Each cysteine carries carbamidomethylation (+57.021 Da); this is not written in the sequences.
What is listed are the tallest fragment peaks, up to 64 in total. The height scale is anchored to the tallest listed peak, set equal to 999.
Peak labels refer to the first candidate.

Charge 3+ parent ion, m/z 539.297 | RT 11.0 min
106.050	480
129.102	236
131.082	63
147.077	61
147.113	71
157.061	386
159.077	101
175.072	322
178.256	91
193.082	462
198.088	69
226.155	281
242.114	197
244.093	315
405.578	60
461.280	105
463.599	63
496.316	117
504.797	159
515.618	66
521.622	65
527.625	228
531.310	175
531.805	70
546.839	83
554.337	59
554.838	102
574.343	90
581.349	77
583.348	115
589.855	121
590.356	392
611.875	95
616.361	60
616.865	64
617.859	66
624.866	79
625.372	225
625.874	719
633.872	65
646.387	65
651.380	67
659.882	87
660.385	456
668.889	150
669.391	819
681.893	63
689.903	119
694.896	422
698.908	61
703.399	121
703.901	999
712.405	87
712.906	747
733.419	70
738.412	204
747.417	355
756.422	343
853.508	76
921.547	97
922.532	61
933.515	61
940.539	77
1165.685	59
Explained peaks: 106.050 (y1 +S); 193.082 (y2 +S); 159.077 (b2 +GT); 504.797 (b10^2+); 554.337 (b11^2+ +V); 589.855 (b12^2+ +A); 625.372 (b13^2+ +A); 668.889 (b14^2+ +S); 712.405 (b15^2+ +S); 175.072 (y2-H2O); 242.114 (b3-H2O); 616.865 (b13-NH3^2+); 659.882 (b14-H2O^2+); 703.399 (b15-H2O^2+); 131.082 (a2)
Sequence: GTTPKPKRAAVAASSSS 99%
PTMs: none | Calculated monoisotopic mass: 1614.8689 Da | Matched intensity: 22% | Bonds covered: 8 of 16 | From protein: Large ribosomal subunit protein eL37 (RPL37, P61927) | Protein positions: 81-97 | Observed mass: 1614.869 Da | Order taken from the database: G1-T2, T3-A10

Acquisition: The sample comes from Homo sapiens. Sample conditions: material: cell lysate affinity pull-down; extract: anti-HA pull-down. The enzyme used for digestion was Glu-C. MS instrument: Orbitrap Fusion Lumos | fragmentation: HCD.